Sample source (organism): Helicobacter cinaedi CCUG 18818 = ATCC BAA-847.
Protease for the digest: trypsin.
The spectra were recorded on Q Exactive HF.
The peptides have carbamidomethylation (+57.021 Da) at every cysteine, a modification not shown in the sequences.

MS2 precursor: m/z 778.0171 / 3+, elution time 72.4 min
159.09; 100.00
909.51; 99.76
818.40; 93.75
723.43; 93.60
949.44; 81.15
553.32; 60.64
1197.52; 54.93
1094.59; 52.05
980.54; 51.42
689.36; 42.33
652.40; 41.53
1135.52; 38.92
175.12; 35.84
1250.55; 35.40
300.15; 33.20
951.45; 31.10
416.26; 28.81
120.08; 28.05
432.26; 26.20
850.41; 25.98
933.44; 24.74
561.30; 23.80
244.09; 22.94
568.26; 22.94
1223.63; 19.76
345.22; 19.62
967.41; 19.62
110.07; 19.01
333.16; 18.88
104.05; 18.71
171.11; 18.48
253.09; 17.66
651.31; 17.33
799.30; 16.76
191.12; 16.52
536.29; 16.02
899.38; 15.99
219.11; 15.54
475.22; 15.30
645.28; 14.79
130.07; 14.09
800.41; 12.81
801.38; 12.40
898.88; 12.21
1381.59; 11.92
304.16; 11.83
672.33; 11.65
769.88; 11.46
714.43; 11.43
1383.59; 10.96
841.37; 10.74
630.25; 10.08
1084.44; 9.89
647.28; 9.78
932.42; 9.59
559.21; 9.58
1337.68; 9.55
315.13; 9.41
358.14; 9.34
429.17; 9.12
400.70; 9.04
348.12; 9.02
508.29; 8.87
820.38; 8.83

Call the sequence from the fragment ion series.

Taking the precursor at m/z 778.0171 with its charge of 3+, we get a neutral mass of 2331.029 Da.

With water plus a proton (19.018) as the starting point, the y ladder from the C-terminus reads:
y1 175.12: +156.10 = R
y2 304.16: +129.04 = E
y3 432.26: +128.10 = K
y4 561.30: +129.04 = E
y5 689.36: +128.06 = Q
y6 818.40: +129.04 = E
y7 949.44: +131.04 = M
y8 1135.52: +186.08 = W
y9 1250.55: +115.03 = D
y10 1381.59: +131.04 = M
Intact peptide (MH+) less the final y ion: 950.45 = residues left unassigned

With a proton (1.007) as the starting point, the b ladder from the N-terminus reads:
b2 171.11: +170.10 = a gap, perhaps A + V, or G + L/I
b3 300.15: +129.04 = E
b5 536.29: +236.14 = a gap, perhaps H + V
b6 651.31: +115.02 = D
b? 850.41: +199.10 = a gap, perhaps A + Q
b? 951.45: +101.04 = T
b? 1197.52: +246.07 = a gap, perhaps D + M
b? 1383.59: +186.07 = W

The steps fix (170.10 Da)E(236.14 Da)D(199.10 Da)TMDWMEQEKER, where a mass stands for residues that they leave open.

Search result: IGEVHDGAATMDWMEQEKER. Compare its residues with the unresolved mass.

IG accounts for the 170.10 gap (calc. 170.106).
VH accounts for the 236.14 gap (calc. 236.127).
GAA accounts for the 199.10 gap (calc. 199.096).
Peptide mass: 2331.026 Da (calculated).

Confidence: 99%
Peak assignments: imm W at 159.09; y_6 at 818.40; y_7 at 949.44; b_12 at 1197.52; y_5 at 689.36; y_8 at 1135.52; y_1 at 175.12; y_9 at 1250.55; b_3 at 300.15; b_10 at 951.45; y_3 at 432.26; b_9 at 850.41; b_10-18 at 933.44; y_4 at 561.30; internal-DGA at 244.09; y_8^2 at 568.26; y_16^2 at 967.41; imm H at 110.07; imm M at 104.05; b_2 at 171.11; internal-HD at 253.09; b_6 at 651.31; b_5 at 536.29; y_15^2 M+1 at 899.38; y_7^2 at 475.22; y_15^2 at 898.88; y_10 at 1381.59; y_2 at 304.16; y_5-17 at 672.33; b_13 at 1383.59; y_14^2 at 841.37; y_7-17 at 932.42; internal-DGAA at 315.13; y_6-18^2 at 400.70; internal-TMD at 348.12; a_5 at 508.29
Likely interfering peptide: FANENAWAVHAGLR (2+), giving b_2 at 219.11; b_3 at 333.16; y_3 at 345.22; y_4 at 416.26; y_5 at 553.32; b_6 at 647.28; y_7 at 723.43; y_8 at 909.51; y_9 at 980.54; y_10 at 1094.59; y_11 at 1223.63; y_12 at 1337.68